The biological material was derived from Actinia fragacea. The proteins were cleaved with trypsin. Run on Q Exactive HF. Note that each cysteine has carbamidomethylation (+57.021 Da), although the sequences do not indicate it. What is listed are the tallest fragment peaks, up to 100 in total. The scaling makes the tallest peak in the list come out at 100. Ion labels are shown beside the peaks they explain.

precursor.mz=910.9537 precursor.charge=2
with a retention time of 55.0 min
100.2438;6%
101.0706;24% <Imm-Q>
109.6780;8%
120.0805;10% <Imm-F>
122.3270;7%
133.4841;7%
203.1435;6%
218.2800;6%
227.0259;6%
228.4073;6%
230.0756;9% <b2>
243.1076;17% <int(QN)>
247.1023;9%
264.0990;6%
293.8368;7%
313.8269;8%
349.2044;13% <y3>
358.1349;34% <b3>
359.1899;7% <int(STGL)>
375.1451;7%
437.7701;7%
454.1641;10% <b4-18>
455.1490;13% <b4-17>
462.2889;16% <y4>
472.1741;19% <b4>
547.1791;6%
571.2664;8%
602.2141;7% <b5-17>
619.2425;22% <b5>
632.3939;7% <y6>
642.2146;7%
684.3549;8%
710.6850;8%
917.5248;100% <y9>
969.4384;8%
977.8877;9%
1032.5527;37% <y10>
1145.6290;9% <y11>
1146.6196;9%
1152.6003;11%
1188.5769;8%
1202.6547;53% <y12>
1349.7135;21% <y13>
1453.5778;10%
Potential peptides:
- NDQNFGIN[+0.9840]PSTGLITTK (very high)
Elemental formula: C78H125N21O29
Precursor mass error: -1.3 ppm
Share of listed intensity explained: 70%
Bonds covered: 10 of 16
Source protein: Protocadherin-like protein (LOC116305383, A0A6P8IZC5)
Location: 2592-2608